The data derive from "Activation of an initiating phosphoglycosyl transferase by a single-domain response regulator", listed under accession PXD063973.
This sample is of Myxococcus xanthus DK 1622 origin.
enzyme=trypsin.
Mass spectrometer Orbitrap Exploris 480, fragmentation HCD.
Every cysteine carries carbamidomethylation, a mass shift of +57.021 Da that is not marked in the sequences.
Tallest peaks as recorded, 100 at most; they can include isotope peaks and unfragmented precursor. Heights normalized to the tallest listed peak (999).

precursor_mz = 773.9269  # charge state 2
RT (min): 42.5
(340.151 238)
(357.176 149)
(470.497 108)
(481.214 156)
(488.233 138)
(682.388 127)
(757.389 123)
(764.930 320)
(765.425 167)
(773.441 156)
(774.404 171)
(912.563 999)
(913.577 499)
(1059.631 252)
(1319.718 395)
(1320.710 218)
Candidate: QVEMFPVLFAIPR
Est. probability: 90%
PTMs: none
Theoretical neutral mass: 1545.8378 Da
Precursor mass error: +1.0 ppm
Bond coverage: 4 of 12
Measured neutral mass: 1545.839 Da
Cleavage: one end was not made by the enzyme
Peak assignments:
b3-NH3 340.151
b3 357.176
prec-H2O²⁺ 764.930
prec-H2O²⁺+i 765.425
y8 912.563
y9 1059.631
y11 1319.718
y11+i 1320.710